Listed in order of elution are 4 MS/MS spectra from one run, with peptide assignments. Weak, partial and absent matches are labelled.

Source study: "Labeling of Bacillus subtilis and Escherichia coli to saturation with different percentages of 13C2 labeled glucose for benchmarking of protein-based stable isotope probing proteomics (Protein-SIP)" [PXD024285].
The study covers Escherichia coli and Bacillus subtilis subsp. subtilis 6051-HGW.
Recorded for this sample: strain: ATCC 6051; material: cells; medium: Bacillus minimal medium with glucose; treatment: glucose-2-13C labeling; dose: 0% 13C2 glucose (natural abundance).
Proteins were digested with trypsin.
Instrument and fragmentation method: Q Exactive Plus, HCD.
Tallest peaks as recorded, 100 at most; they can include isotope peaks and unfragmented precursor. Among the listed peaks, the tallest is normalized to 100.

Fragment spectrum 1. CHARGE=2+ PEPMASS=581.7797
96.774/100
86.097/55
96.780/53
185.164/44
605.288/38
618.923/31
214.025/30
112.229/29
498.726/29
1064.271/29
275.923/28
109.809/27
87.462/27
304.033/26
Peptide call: VIC[Carbamidomethyl]NASVEDR
Reliability: 0.60
Competing matches: anything else (0.40)
Peaks accounted for:
86.097: immonium L/I
185.164: a2+
605.288: y5+

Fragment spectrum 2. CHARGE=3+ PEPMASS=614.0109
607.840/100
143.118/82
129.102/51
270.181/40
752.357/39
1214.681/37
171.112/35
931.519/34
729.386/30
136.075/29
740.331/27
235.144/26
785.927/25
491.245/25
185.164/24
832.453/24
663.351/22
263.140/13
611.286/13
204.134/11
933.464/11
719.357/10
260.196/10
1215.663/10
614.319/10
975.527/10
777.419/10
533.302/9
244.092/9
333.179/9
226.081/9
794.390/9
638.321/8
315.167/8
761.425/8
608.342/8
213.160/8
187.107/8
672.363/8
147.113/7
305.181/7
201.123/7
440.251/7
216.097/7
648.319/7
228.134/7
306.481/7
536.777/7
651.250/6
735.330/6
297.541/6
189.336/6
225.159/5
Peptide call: GIVLNEPSVVALDKNSGK
Reliability: 0.99
Competing matches: none close
Modifications: none
Calculated mass: 1839.0102 Da
Peaks accounted for:
607.840: y12++
143.118: a2+
129.102: y1-H2O+
270.181: b3+
1214.681: y12+
171.112: b2+
931.519: y9+
729.386: y14++
785.927: y15++
185.164: int. IV-CO
832.453: y8+
663.351: y13-H2O++
204.134: y2+
777.419: y15-NH3++
533.302: y5+
244.092: int. NE
226.081: int. NE-H2O
761.425: y7+
608.342: y12++ M+1
213.160: int. IV
187.107: y2-NH3+
672.363: y13++
147.113: y1+
216.097: int. NE-CO
228.134: int. LN

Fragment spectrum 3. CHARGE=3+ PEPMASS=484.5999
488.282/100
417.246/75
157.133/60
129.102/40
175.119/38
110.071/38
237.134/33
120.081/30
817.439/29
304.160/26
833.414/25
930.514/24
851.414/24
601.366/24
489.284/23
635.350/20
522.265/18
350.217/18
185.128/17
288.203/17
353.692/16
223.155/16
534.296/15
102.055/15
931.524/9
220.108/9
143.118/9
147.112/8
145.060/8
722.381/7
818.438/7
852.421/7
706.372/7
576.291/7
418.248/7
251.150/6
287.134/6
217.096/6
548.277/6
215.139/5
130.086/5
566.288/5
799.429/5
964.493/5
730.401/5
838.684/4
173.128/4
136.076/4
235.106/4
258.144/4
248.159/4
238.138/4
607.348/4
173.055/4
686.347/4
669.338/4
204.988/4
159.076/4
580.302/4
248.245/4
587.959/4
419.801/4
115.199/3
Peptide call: DGLVHISELALER
Reliability: 0.99
Competing matches: none close
Modifications: none
Calculated mass: 1450.7780 Da
Peaks accounted for:
488.282: y4+
417.246: y3+
157.133: int. LA-CO
175.119: y1+
110.071: immonium H
237.134: int. VH
817.439: y7+
304.160: y2+
833.414: b8-H2O+
930.514: y8+
851.414: b8+
601.366: y5+
489.284: y4+ M+1
635.350: b6+
522.265: b5+
350.217: int. LVH
185.128: int. LA
223.155: int. HI-CO
534.296: y9++
102.055: immonium E
931.524: y8+ M+1
145.060: a2+
722.381: b7+
818.438: y7+ M+1
852.421: b8+ M+1
418.248: y3+ M+1
251.150: int. HI
287.134: y2-NH3+
799.429: y7-H2O+
730.401: y6+
258.144: a3+
238.138: int. VH M+1
173.055: b2+

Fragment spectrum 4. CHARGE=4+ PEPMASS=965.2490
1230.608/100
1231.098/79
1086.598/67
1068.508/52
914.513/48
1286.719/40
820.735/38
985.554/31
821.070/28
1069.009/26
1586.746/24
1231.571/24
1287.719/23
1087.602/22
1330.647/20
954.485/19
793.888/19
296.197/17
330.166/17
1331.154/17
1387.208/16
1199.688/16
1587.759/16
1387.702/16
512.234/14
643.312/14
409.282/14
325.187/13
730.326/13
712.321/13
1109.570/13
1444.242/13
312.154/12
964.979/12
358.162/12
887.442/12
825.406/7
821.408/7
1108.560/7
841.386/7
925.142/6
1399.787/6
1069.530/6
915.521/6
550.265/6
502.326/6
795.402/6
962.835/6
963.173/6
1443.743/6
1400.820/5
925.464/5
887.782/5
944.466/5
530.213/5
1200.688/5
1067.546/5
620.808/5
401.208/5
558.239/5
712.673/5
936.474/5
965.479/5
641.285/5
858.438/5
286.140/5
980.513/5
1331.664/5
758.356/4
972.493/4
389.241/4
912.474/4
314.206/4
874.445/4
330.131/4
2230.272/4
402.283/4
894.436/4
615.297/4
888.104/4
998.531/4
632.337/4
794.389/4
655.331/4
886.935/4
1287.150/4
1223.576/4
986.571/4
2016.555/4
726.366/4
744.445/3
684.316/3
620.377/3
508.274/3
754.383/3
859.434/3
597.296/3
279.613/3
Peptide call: TVEAELDTILLSIPNIPHESVPVGETEDDNVEVRK
Reliability: 0.90
Competing matches: none close
Modifications: none
Calculated mass: 3856.9582 Da
Peaks accounted for:
1230.608: y22++
1068.508: y19++
820.735: y22+++
821.070: y22+++ M+1
1069.009: y19++ M+1
1586.746: y14+
1330.647: y24++
954.485: b9-H2O+
793.888: y14++
296.197: int. VPV
330.166: b3+
1331.154: y24++ M+1
1387.208: y25++
1587.759: y14+ M+1
1387.702: y25++ M+1
512.234: b5-H2O+
325.187: int. IPN
1444.242: y26++ M+1
312.154: b3-H2O+
358.162: int. ELD
887.442: y24+++
821.408: y22+++ M+2
841.386: b8-H2O+
925.142: y25+++
550.265: int. PHESV
962.835: y26+++
963.173: y26+++ M+1
1443.743: y26++
887.782: y24+++ M+1
1067.546: b10-H2O+
401.208: b4+
712.673: y19+++
858.438: y23+++
1331.664: y24++ M+2
758.356: b7+
972.493: b9+
314.206: int. LLS
330.131: int. EAE
402.283: y3+
794.389: y14++ M+1
886.935: y16++
1287.150: y23++
744.445: y6+
Probable second peptide in the scan: DGLDELSITAPTDVIELK, 2+, precursor 965.01. Ions: b3+ 286.140, y3+ 389.241, y4+ 502.326, b5+ 530.213, b7+ 730.326, y9+ 985.554, y11+ 1199.688, y12+ 1286.719